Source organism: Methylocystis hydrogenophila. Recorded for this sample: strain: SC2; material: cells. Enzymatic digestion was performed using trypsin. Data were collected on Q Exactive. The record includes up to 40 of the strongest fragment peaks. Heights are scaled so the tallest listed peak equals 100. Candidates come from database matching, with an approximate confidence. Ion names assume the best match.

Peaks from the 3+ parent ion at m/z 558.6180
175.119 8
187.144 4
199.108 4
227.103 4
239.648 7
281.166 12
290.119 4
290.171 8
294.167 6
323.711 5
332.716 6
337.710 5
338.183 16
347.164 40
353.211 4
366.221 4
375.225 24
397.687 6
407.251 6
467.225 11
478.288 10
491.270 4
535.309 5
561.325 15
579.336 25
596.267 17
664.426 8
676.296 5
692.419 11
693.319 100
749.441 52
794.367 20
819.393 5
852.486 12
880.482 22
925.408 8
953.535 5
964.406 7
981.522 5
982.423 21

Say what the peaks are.
175.12: y1+
338.18: y2+
467.23: y3+
596.27: y4+
693.32: y5+
347.16: y5++
794.37: y6+
397.69: y6++
925.41: y7+
982.42: y8+
294.17: b2+
407.25: b3+
478.29: b4+
239.65: b4++
579.34: b5+
290.17: b5++
692.42: b6+
749.44: b7+
375.23: b7++
880.48: b8+
981.52: b9+
491.27: b9++
676.30: y5-NH3+
561.33: b5-H2O+
281.17: b5-H2O++
337.71: b6-H2O++
366.22: b7-H2O++
664.43: a6+
852.49: a8+
953.54: a9+
199.11: internal TP
227.10: internal PE
290.12: internal GMT

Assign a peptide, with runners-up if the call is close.
1. RHLATLGMTPEEYR (99%)

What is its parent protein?
MucR family transcriptional regulator (F7D13_07190, A0ABX6EGM2, Methylocystis rosea), residues 90 to 103 (shared; other genes: 1).

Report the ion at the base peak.
m/z 693.319 is assigned as y5+, that is, the last 5 residues (PEEYR), charge 1+.